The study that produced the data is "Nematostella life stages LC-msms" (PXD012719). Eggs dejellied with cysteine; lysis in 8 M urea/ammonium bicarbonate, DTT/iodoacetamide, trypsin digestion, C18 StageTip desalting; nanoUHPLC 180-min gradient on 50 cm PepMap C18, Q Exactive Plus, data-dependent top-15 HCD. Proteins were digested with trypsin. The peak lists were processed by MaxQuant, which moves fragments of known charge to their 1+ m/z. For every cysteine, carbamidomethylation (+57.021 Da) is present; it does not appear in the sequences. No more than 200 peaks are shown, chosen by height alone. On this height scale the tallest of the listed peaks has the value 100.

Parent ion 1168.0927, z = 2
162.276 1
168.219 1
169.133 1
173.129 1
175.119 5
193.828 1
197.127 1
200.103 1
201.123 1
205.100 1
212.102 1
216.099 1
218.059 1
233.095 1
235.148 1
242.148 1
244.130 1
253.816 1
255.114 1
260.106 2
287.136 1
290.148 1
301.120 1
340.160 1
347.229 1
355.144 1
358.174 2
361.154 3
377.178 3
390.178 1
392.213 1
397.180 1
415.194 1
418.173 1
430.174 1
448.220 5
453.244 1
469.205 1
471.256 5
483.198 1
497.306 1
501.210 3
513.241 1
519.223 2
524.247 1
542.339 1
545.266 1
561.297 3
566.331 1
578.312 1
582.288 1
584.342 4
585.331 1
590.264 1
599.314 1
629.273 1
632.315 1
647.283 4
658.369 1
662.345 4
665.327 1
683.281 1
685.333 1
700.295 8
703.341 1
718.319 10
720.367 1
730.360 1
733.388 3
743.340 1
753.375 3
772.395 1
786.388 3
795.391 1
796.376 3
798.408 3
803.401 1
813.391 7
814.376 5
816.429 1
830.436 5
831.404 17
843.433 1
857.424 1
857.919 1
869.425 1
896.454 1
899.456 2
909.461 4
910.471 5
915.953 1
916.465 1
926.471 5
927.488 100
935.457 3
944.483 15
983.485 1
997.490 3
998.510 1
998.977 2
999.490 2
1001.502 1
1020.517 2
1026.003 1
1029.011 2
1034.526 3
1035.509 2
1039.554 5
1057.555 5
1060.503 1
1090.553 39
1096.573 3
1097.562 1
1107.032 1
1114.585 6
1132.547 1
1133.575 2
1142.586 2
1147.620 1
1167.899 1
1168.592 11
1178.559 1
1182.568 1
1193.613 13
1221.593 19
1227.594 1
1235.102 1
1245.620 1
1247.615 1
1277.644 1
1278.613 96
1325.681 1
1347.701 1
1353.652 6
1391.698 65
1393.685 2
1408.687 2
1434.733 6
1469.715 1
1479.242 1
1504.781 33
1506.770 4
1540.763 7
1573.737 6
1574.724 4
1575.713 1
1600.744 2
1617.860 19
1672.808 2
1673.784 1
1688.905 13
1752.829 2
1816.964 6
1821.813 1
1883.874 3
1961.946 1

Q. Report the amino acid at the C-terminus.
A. Arginine, i.e. R.

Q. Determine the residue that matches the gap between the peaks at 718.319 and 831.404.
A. Delta = 113.085; match: leucine or isoleucine (L/I) (residue mass 113.084).

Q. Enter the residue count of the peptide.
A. It contains 22 residues.

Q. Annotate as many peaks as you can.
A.
175.119: y1
290.148: y2
377.178: y3
448.220: y4
561.297: y5
662.345: y6
733.388: y7
830.436: y8
927.488: y9
1090.553: y10
1221.593: y11
1278.613: y12
1391.698: y13
1504.781: y14
1617.860: y15
1688.905: y16
1816.964: y17
233.095: b2
361.154: b3
519.223: b5
647.283: b6
718.319: b7
831.404: b8
944.483: b9
1114.585: b11
1245.620: b12
1408.687: b13
910.471: y9-NH3
430.174: b4-H2O
501.210: b5-H2O
629.273: b6-H2O
813.391: b8-H2O
814.376: b8-NH3
926.471: b9-H2O
1039.554: b10-H2O
1096.573: b11-H2O
1097.562: b11-NH3
205.100: a2
200.103: int. AQ
216.099: int. QS
260.106: int. MQ
287.136: int. QSA
358.174: int. YPP
415.194: int. QSAQ
418.173: int. MQSA

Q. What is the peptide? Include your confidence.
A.
1. TMQSAQALILGMYPPATIASDR, 99%

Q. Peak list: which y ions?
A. y1, y2, y3, y4, y5, y6, y7, y8, y9, y10, y11, y12, y13, y14, y15, y16 and y17.